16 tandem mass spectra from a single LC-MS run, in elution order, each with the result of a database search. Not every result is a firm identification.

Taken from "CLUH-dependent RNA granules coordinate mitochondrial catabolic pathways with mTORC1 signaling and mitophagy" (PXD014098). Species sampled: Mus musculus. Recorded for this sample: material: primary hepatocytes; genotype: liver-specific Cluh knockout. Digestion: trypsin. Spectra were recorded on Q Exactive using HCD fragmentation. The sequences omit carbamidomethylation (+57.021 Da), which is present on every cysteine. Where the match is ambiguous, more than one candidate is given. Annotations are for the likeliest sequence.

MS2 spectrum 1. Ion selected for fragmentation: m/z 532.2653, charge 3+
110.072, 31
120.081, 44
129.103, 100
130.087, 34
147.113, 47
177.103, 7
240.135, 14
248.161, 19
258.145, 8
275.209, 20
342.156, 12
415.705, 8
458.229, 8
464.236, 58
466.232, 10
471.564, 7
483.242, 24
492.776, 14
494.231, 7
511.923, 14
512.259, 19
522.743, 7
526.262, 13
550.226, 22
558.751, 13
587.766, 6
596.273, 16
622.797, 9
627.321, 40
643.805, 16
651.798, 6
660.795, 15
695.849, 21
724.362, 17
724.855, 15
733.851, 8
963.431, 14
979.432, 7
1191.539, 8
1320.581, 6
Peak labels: 110.072 [imm H], 120.081 [imm F], 129.103 [y1-H2O], 130.087 [y1-NH3], 147.113 [y1], 177.103 [a2], 258.145 [y4-H2O²⁺], 275.209 [y2], 342.156 [b3], 415.705 [b7²⁺], 464.236 [y11³⁺], 466.232 [b8²⁺], 483.242 [y12³⁺], 522.743 [b9-H2O²⁺], 526.262 [p-H2O³⁺], 596.273 [b10²⁺], 627.321 [y10²⁺], 660.795 [b11²⁺], 695.849 [y11²⁺], 724.362 [y12²⁺], 1191.539 [b10], 1320.581 [b11]
Proposed peptide: FGHGRFQTMEEKK (confidence 0.99)
Mods: none | Monoisotopic mass: 1593.7722 Da | Backbone bonds with an ion: 8 of 12

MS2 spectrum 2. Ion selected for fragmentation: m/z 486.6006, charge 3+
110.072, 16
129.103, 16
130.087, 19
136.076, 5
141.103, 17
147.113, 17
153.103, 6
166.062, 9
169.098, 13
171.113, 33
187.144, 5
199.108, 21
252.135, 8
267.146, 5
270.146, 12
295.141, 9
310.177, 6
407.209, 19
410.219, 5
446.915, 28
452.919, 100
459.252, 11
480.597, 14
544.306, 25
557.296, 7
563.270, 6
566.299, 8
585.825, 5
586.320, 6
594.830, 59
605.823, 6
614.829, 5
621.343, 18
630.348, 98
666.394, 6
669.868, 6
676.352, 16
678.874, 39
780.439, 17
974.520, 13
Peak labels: 110.072 [imm H], 129.103 [y1-H2O], 130.087 [y1-NH3], 136.076 [imm Y], 141.103 [int PA-CO], 147.113 [y1], 169.098 [int PA], 171.113 [a2], 199.108 [b2], 252.135 [b3-H2O], 270.146 [b3], 310.177 [y2], 452.919 [y12³⁺], 459.252 [y7²⁺], 480.597 [p-H2O³⁺], 544.306 [y9²⁺], 566.299 [b11-NH3²⁺], 585.825 [y10-H2O²⁺], 586.320 [y10-NH3²⁺], 594.830 [y10²⁺], 621.343 [y11-H2O²⁺], 630.348 [y11²⁺], 666.394 [y5], 669.868 [y12-H2O²⁺], 678.874 [y12²⁺], 780.439 [y6], 974.520 [y8]
Proposed peptide: TPATLGHNTRVYK (confidence 0.99)
Mods: none | Monoisotopic mass: 1456.7787 Da | Backbone bonds with an ion: 10 of 12

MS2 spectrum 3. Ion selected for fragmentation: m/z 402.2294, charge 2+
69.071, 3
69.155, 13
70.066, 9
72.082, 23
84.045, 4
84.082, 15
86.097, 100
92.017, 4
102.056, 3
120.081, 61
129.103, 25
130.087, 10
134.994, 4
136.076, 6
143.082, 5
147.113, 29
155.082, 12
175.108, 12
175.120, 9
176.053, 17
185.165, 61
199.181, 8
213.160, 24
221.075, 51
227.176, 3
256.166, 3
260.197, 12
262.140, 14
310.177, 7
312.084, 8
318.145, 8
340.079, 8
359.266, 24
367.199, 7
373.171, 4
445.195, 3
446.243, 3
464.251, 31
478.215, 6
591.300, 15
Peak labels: 72.082 [imm V], 84.045 [imm E-H2O], 84.082 [imm K-NH3], 86.097 [imm L/I], 102.056 [imm E], 129.103 [y1-H2O], 130.087 [y1-NH3], 147.113 [y1], 185.165 [a2], 213.160 [b2], 262.140 [y2], 373.171 [y3-H2O], 445.195 [int LSED], 478.215 [y4], 591.300 [y5]
Proposed peptide: IVLSEDK (confidence 0.95)
Mods: none | Monoisotopic mass: 802.4436 Da | Backbone bonds with an ion: 4 of 6

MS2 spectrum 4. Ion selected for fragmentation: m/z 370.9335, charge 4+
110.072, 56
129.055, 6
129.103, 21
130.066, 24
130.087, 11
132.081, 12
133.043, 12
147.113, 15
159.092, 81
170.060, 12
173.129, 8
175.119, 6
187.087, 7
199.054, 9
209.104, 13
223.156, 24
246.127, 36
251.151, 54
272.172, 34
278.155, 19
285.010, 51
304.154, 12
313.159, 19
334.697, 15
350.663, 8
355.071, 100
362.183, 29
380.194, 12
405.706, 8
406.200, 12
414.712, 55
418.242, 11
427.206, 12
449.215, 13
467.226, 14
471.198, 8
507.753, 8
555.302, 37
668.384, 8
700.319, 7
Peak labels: 110.072 [imm H], 129.103 [y1-H2O], 130.087 [y1-NH3], 133.043 [imm C(cam)], 147.113 [y1], 159.092 [imm W], 223.156 [a2], 251.151 [b2], 278.155 [y4²⁺], 334.697 [y5²⁺], 362.183 [b3-H2O], 380.194 [b3], 405.706 [y6-H2O²⁺], 406.200 [y6-NH3²⁺], 414.712 [y6²⁺], 418.242 [y3], 449.215 [b4-H2O], 467.226 [b4], 507.753 [y7²⁺], 555.302 [y4], 668.384 [y5]
Proposed peptide: HLESWCIHRDK (confidence 0.99)
Mods: only the fixed ones | Monoisotopic mass: 1479.7041 Da | Backbone bonds with an ion: 8 of 10

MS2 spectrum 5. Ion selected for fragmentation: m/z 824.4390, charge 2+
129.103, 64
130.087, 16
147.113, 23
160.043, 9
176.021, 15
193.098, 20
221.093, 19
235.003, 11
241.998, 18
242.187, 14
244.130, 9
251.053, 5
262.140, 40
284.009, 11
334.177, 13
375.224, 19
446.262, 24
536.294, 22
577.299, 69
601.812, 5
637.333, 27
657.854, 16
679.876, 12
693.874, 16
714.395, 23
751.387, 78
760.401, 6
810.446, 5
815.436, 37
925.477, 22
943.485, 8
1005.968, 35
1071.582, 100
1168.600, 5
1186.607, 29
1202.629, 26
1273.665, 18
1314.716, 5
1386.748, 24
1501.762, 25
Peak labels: 129.103 [y1-H2O], 130.087 [y1-NH3], 147.113 [y1], 193.098 [a2], 221.093 [b2], 242.187 [int LK], 244.130 [y2-H2O], 262.140 [y2], 334.177 [b3], 375.224 [y3], 446.262 [y4], 536.294 [y10²⁺], 577.299 [b5], 601.812 [b11²⁺], 637.333 [b12²⁺], 657.854 [y12²⁺], 693.874 [b13²⁺], 714.395 [y13²⁺], 751.387 [b14²⁺], 815.436 [p-H2O²⁺], 1071.582 [y10], 1168.600 [y11-H2O], 1186.607 [y11], 1202.629 [b11], 1273.665 [b12], 1314.716 [y12], 1386.748 [b13], 1501.762 [b14]
Proposed peptide: GYLKDPARTAEALDK (confidence 0.99)
Mods: none | Monoisotopic mass: 1646.8628 Da | Backbone bonds with an ion: 8 of 14

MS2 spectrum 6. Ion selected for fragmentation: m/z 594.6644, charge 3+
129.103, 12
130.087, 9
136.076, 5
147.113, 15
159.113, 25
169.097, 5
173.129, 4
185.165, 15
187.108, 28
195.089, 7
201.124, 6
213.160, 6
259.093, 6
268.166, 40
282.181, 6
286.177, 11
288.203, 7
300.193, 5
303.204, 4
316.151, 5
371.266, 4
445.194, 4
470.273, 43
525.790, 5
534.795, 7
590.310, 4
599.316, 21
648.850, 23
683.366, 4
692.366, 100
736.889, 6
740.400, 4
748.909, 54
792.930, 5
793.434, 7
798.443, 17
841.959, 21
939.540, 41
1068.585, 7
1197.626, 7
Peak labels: 129.103 [y1-H2O], 130.087 [y1-NH3], 147.113 [y1], 159.113 [a2], 169.097 [b2-H2O], 173.129 [int IS-CO], 185.165 [int VI-CO], 187.108 [b2], 201.124 [int IS], 213.160 [int VI], 259.093 [int EE], 268.166 [b3-H2O], 282.181 [int SVI-H2O], 286.177 [b3], 300.193 [int SVI], 303.204 [y3], 316.151 [int SVE], 445.194 [int SVEE], 470.273 [y9²⁺], 525.790 [y10-H2O²⁺], 534.795 [y10²⁺], 590.310 [y11-H2O²⁺], 599.316 [y11²⁺], 648.850 [y12²⁺], 683.366 [y13-H2O²⁺], 692.366 [y13²⁺], 740.400 [b14²⁺], 748.909 [y14²⁺], 798.443 [y15²⁺], 841.959 [y16²⁺], 939.540 [y9], 1068.585 [y10], 1197.626 [y11]
Proposed peptide: VSVISVEEPPQRSAGVK (confidence 0.99)
Mods: none | Monoisotopic mass: 1780.9683 Da | Backbone bonds with an ion: 10 of 16

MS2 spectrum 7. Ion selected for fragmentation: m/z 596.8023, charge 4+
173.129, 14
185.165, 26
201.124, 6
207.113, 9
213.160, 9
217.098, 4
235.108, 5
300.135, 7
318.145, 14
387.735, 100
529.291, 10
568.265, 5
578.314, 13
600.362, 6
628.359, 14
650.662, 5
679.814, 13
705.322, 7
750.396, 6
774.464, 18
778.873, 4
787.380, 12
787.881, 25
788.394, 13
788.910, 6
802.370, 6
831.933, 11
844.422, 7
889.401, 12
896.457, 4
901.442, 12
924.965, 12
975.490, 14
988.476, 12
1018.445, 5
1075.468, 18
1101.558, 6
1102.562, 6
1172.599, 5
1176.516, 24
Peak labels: 207.113 [a2], 217.098 [b2-H2O], 235.108 [b2], 318.145 [b3-H2O], 387.735 [y7²⁺], 529.291 [int PRGFA], 628.359 [int PRGFAV], 650.662 [y19³⁺], 774.464 [y7], 831.933 [y16²⁺], 896.457 [y17²⁺], 924.965 [y18²⁺], 975.490 [y19²⁺]
Proposed peptide: FSTVTGESGSADTVRDPRGFAVK (confidence 0.90)
Mods: none | Monoisotopic mass: 2383.1768 Da | Backbone bonds with an ion: 6 of 22
Probably mixed in: VLGSQEALSPVHYEEK, charge 3, m/z 595.97; its peaks: 213.160 [b2], 568.265 [y4], 705.322 [y5], 901.442 [y7], 988.476 [y8], 1101.558 [y9], 1172.599 [y10]

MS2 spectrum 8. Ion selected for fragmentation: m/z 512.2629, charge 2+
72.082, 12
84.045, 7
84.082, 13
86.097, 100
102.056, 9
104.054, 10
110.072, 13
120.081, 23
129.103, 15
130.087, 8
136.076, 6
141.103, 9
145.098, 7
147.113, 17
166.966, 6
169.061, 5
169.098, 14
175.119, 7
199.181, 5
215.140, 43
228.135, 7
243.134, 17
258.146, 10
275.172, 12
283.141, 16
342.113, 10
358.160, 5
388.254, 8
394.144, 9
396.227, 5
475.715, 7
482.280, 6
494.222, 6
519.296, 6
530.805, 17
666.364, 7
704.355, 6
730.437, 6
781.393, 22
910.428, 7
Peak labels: 84.045 [imm E-H2O], 84.082 [imm K-NH3], 86.097 [imm L/I], 102.056 [imm E], 104.054 [imm M], 120.081 [imm F], 129.103 [y1-H2O], 130.087 [y1-NH3], 147.113 [y1], 215.140 [a2], 243.134 [b2], 258.146 [y2-NH3], 275.172 [y2], 358.160 [b3], 388.254 [y3], 394.144 [int DFM], 519.296 [y4], 666.364 [y5], 781.393 [y6], 910.428 [y7]
Proposed peptide: LEDFMIQK (confidence 0.99)
Mods: none | Monoisotopic mass: 1022.5107 Da | Backbone bonds with an ion: 7 of 7

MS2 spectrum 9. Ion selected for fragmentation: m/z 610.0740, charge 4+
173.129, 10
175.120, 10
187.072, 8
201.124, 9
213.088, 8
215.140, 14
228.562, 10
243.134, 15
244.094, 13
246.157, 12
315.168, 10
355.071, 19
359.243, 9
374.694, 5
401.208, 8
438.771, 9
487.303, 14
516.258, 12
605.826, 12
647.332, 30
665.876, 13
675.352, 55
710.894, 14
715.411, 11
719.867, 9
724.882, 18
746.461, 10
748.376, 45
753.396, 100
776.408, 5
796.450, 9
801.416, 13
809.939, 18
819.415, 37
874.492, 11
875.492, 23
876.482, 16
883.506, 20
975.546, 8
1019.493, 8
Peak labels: 175.120 [y1], 187.072 [int GE], 246.157 [y2], 359.243 [y3], 374.694 [y6²⁺], 401.208 [y7-H2O²⁺], 487.303 [y4], 605.826 [p-NH3⁴⁺], 647.332 [y5], 675.352 [b15²⁺], 724.882 [b16²⁺], 748.376 [y6], 753.396 [b17²⁺], 801.416 [y7-H2O], 809.939 [b18²⁺], 819.415 [y7], 883.506 [b9]
Proposed peptide: ARAGESVLVHGASGGVGLATCQIAR (confidence 0.90)
Mods: only the fixed ones | Monoisotopic mass: 2436.2656 Da | Backbone bonds with an ion: 11 of 24

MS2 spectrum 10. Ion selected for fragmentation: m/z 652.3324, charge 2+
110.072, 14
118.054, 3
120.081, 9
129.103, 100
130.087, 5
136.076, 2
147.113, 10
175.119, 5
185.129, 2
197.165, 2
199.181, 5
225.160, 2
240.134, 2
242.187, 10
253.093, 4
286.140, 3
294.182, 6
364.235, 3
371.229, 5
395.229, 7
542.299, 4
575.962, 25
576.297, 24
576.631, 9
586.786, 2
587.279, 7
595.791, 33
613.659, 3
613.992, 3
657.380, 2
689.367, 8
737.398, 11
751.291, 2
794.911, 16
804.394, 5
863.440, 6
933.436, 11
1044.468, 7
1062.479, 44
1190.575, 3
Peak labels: 120.081 [imm F], 129.103 [y1-H2O], 130.087 [y1-NH3], 147.113 [y1], 225.160 [b2-NH3], 242.187 [b2], 294.182 [y2], 371.229 [b3], 395.229 [y3], 542.299 [y4], 586.786 [y9-H2O²⁺], 587.279 [y9-NH3²⁺], 595.791 [y9²⁺], 689.367 [y5], 804.394 [y6], 933.436 [y7], 1044.468 [y8-H2O], 1062.479 [y8], 1190.575 [y9]
Proposed peptide: IKEEDFFTFK (confidence 0.99)
Mods: none | Monoisotopic mass: 1302.6496 Da | Backbone bonds with an ion: 9 of 9

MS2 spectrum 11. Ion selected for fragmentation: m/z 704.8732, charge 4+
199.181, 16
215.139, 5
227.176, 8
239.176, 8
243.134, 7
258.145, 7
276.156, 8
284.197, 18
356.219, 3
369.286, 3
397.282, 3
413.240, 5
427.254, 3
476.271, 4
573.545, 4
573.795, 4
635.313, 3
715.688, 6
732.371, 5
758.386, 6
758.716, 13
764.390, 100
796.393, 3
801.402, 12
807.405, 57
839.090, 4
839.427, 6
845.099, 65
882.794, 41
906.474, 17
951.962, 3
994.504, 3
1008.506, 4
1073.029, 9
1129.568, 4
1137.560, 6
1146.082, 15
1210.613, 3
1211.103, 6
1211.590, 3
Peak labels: 199.181 [int II-CO], 215.139 [int IE-CO], 227.176 [int II], 243.134 [int IE], 258.145 [y2-H2O], 276.156 [y2], 284.197 [b3], 356.219 [int IIE], 369.286 [a4], 397.282 [b4], 427.254 [int AIIE], 476.271 [y4], 764.390 [y20³⁺], 807.405 [y21³⁺], 845.099 [y22³⁺], 882.794 [y23³⁺], 906.474 [y24³⁺], 1137.560 [y20-NH3²⁺], 1146.082 [y20²⁺], 1210.613 [y21²⁺]
Proposed peptide: VAIIEPGGFRTNVSNYERLSHSIEK (confidence 0.90)
Mods: none | Monoisotopic mass: 2815.4617 Da | Backbone bonds with an ion: 7 of 24

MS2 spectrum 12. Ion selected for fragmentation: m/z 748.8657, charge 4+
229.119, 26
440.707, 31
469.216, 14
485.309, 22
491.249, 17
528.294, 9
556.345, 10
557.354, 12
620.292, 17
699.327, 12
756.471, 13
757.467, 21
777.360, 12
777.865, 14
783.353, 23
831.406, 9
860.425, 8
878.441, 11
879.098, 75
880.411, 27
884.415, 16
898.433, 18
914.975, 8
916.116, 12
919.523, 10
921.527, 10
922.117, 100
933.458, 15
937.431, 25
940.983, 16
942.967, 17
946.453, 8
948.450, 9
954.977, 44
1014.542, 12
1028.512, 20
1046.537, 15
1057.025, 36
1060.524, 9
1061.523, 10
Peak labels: 229.119 [b2], 440.707 [y7²⁺], 469.216 [y8²⁺], 491.249 [y4], 620.292 [y5], 783.353 [y6], 879.098 [y22³⁺], 880.411 [y7], 898.433 [b15²⁺], 922.117 [y23³⁺], 937.431 [y8], 946.453 [b16-NH3²⁺], 948.450 [y16²⁺], 954.977 [b16²⁺], 1028.512 [b17²⁺], 1057.025 [b18²⁺]
Proposed peptide: DLEGSYYLRQERDGLLFGPYESQEK (confidence 0.90)
Mods: none | Monoisotopic mass: 2991.4250 Da | Backbone bonds with an ion: 10 of 24

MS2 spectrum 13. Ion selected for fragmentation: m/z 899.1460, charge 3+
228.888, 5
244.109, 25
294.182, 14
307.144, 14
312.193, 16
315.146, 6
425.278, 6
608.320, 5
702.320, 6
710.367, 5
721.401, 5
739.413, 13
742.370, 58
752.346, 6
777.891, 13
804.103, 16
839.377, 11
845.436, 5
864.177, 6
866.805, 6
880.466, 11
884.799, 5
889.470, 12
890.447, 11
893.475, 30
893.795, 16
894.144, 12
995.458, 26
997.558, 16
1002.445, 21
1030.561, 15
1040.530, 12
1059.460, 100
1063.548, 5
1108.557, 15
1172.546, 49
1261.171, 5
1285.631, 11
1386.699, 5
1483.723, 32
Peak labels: 702.320 [b6], 804.103 [y21³⁺], 893.475 [p-NH3³⁺], 997.558 [y18²⁺], 1030.561 [y10], 1040.530 [b18²⁺], 1261.171 [b23²⁺]
Proposed peptide: GLDRMEERLPILNQPTSEIVASAR (confidence 0.60); else anything else (confidence 0.40)
Probably mixed in: GWAPTLIGYSM(+15.99)QGLCK, charge 2, m/z 899.44; its peaks: 244.109 [b2], 307.144 [y2], 315.146 [b3], 739.413 [b7], 752.346 [y6], 839.377 [y7], 1002.445 [y8], 1059.460 [y9], 1172.546 [y10], 1285.631 [y11]

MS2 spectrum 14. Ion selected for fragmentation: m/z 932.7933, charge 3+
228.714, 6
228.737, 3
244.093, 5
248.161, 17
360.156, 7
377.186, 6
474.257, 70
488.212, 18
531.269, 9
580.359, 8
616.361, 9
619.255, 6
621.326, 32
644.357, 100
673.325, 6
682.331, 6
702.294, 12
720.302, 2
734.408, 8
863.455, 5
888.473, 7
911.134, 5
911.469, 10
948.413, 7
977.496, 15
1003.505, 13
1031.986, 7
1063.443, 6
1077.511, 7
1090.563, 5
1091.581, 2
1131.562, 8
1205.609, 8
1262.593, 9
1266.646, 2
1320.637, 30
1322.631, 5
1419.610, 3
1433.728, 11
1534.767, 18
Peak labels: 244.093 [int DQ], 248.161 [y2], 360.156 [int PFD], 474.257 [y4], 488.212 [int PFDQ], 531.269 [b4], 580.359 [b5-CH4SO], 616.361 [a5], 619.255 [int PFDQM], 621.326 [y5], 644.357 [b5], 673.325 [b11-H2O²⁺], 682.331 [b11²⁺], 720.302 [int PFDQMT], 734.408 [y6], 863.455 [y7], 888.473 [b7], 977.496 [y8], 1003.505 [b8], 1031.986 [b17²⁺], 1131.562 [b9], 1205.609 [y10], 1320.637 [y11], 1433.728 [y12], 1534.767 [y13]
Proposed peptide: M(+15.99)RNIIPFDQMTIDDLNEIFPETK (confidence 0.99)
Mods: oxidation on M1 | Monoisotopic mass: 2795.3510 Da | Backbone bonds with an ion: 15 of 22

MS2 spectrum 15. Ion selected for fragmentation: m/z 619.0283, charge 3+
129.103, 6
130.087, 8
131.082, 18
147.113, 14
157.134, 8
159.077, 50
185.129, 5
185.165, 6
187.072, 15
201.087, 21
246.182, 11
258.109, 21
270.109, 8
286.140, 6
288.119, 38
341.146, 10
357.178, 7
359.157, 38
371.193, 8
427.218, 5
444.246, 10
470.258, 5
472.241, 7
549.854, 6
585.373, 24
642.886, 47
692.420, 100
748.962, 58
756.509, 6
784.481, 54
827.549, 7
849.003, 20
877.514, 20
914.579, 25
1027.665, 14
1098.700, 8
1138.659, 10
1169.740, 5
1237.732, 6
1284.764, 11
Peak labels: 129.103 [y1-H2O], 130.087 [y1-NH3], 131.082 [a2], 147.113 [y1], 157.134 [int AI-CO], 159.077 [b2], 185.129 [int AI], 187.072 [int GE], 201.087 [int EA], 246.182 [y2], 258.109 [int GEA], 270.109 [b3-H2O], 286.140 [int VDA], 288.119 [b3], 341.146 [b4-H2O], 357.178 [int VDAA], 359.157 [b4], 371.193 [int GEAI], 444.246 [a5], 472.241 [b5], 549.854 [y10²⁺], 585.373 [y11²⁺], 642.886 [y12²⁺], 692.420 [y13²⁺], 748.962 [y14²⁺], 756.509 [y6], 784.481 [y15²⁺], 827.549 [y7], 849.003 [y16²⁺], 877.514 [y17²⁺], 914.579 [y8], 1027.665 [y9], 1098.700 [y10], 1169.740 [y11], 1284.764 [y12]
Proposed peptide: TGEAIVDAALSALRQLVK (confidence 0.99)
Mods: none | Monoisotopic mass: 1854.0575 Da | Backbone bonds with an ion: 14 of 17

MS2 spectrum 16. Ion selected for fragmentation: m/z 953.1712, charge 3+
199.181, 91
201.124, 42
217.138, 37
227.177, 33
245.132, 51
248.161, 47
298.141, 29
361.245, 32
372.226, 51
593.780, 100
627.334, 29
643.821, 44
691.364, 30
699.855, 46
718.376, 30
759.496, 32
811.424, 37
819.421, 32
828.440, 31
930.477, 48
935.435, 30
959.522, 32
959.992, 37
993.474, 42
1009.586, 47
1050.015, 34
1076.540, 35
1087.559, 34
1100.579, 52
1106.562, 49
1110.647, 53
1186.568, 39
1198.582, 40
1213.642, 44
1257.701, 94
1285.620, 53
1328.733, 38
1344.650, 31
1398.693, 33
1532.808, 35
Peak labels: 199.181 [int II-CO], 217.138 [int LM-CO], 227.177 [int II], 245.132 [int LM], 248.161 [y2], 361.245 [y3], 593.780 [b10²⁺], 699.855 [b12²⁺], 759.496 [y7], 811.424 [b7-NH3], 828.440 [b7], 1009.586 [y9], 1050.015 [b18²⁺], 1110.647 [y10], 1186.568 [b10], 1257.701 [y11], 1285.620 [b11], 1328.733 [y12], 1398.693 [b12]
Proposed peptide: ADLRQLMDNEVLMAFTSYATIILTK (confidence 0.90)
Mods: none | Monoisotopic mass: 2856.4765 Da | Backbone bonds with an ion: 11 of 24